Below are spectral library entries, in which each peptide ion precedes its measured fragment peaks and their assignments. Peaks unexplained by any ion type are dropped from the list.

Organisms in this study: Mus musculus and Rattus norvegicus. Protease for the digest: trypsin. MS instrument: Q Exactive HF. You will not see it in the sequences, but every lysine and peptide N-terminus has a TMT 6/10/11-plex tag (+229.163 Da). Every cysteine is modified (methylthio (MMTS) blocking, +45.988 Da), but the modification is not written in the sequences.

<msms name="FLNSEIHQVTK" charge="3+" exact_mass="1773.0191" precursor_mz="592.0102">
<mz_array>933.517 820.436 704.448 691.391 634.337 604.361 576.389 535.792 490.319 477.321 421.256 377.236 376.273 349.241 230.169 120.080 110.071</mz_array>
<intensity_array>0.14 0.24 0.13 0.03 0.05 0.06 0.17 0.06 0.09 0.19 0.06 0.10 0.27 0.03 1.00 0.22 0.43</intensity_array>
<annotation>"b(6)" "b(5)" "y(4)" "b(4)" "y(9)-NH3++" "b(3)" "y(3)" "b(7)++" "b(2)" "y(2)" "y(5)++" "b(1)" "y(1)" "a(1)" "tag ion" "Imm-F" "Imm-H"</annotation>
</msms>
Match confidence: 99%